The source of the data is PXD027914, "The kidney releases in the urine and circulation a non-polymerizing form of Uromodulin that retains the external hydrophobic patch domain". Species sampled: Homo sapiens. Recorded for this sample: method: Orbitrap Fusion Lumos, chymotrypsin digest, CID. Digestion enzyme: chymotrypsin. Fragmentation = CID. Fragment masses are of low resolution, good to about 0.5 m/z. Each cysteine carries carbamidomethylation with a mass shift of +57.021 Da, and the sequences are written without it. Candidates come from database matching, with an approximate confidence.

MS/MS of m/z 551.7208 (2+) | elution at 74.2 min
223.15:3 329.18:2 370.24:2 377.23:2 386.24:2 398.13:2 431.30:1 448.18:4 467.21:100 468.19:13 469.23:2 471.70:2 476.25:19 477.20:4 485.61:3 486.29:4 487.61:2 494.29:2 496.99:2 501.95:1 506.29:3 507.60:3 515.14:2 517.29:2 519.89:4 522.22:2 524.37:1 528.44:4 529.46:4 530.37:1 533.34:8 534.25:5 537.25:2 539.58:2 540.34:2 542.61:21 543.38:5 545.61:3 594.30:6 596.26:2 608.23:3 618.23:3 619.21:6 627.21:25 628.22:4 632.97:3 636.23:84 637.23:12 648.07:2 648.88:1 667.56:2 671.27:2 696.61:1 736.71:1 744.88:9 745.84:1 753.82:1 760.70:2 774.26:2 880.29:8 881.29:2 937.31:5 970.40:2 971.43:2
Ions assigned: y(2) 223.15; b(3) 329.18; a(4) 448.18; y(4) 467.21; y(4) M+1 468.19; b(4) 476.25; b(4) M+1 477.20; parent-H2O++ 542.61; a(5) 608.23; b(5)-H2O 618.23; b(5)-NH3 619.21; y(5) 627.21; y(5) M+1 628.22; b(5) 636.23; b(5) M+1 637.23; y(6) 774.26; b(7) 880.29; b(7) M+1 881.29; b(8) 937.31
Suggested sequence: VNDFCPM(+15.99)GF (firm, 99%)
Formula: C48H67N11O15S2
Error: +1.0 ppm
Intensity explained: 73%
Protein match: Biglycan (BGN, P21810)
Protein positions: 317-325
Species: Homo sapiens
Precursor neutral mass: 1101.427 Da
Peptide ends: one end was not made by the enzyme